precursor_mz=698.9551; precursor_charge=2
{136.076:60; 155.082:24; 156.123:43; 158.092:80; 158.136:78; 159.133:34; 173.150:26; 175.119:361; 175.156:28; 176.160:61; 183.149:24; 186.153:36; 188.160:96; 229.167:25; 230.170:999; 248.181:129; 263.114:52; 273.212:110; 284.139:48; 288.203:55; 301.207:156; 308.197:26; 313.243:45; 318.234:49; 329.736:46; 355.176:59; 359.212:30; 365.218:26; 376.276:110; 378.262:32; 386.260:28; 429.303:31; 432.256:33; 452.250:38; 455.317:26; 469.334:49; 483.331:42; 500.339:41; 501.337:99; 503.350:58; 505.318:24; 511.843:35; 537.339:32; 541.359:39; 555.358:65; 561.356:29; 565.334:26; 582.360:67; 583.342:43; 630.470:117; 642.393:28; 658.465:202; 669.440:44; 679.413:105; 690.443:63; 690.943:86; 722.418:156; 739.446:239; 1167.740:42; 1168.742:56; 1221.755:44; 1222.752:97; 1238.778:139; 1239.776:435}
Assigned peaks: {"whole tag": 230.170, "y1": 175.119, "y7": 739.446, "b2": 658.465, "b1": 301.207, "y7-NH3": 722.418, "a2": 630.470, "a1": 273.212, "parent-NH3^2 13C": 690.943, "y1-NH3": 158.092, "b7^2": 555.358, "parent-NH3^2": 690.443, "y2": 288.203, "b5^2": 483.331, "internal PPLGS": 452.250, "b6^2": 511.843, "y4": 432.256, "y6": 642.393, "internal PPL": 308.197, "internal PPLGSL": 565.334, "internal PPLG": 365.218}
Putative IDs: {"[+229.1629]-AK[+229.1629]PPLGSLR": 0.99}
Modified residues: a TMT 6/10/11-plex tag on the N-terminus and a TMT 6/10/11-plex tag on K2 | Elemental formula: C58[13C]8H115N15[15N]2O15 | Calculated mass: 1395.8968 Da | Explained intensity: 52% | Bond coverage: 7 of 8 | Specificity: one end was not made by the enzyme | Residues whose order the peaks leave open: P4-L5

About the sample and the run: Origin (species): Mus musculus. Recorded for this sample: material: liver. Enzymatic digestion was performed using trypsin. The instrument was Q Exactive HF.